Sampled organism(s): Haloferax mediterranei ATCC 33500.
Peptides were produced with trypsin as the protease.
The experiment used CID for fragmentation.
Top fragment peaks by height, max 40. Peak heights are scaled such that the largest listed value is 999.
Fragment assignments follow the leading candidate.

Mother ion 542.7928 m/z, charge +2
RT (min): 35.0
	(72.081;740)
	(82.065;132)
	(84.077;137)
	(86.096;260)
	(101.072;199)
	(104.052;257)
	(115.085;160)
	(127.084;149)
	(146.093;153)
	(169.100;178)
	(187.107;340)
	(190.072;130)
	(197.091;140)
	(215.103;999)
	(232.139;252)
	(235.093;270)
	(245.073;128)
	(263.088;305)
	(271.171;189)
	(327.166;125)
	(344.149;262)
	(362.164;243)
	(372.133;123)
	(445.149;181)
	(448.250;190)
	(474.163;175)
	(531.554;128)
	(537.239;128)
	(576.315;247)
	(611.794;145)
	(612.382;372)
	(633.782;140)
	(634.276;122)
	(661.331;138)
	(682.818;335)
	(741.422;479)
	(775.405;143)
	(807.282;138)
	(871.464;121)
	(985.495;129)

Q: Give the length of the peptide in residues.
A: 10 residues long.

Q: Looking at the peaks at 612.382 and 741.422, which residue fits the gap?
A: Difference 129.040, in line with glutamate (E) (residue mass 129.043).

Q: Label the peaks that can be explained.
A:
- V immonium, 72.081
- L/I immonium, 86.096
- a2, 187.107
- b2-H2O, 197.091
- b2, 215.103
- y2, 232.139
- y5++, 271.171
- b3, 344.149
- y6, 612.382
- y7, 741.422
- y9, 985.495

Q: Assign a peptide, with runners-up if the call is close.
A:
  VDEEAPIVGR, probability 90%

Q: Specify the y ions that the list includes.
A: y2, y5, y6, y7 and y9.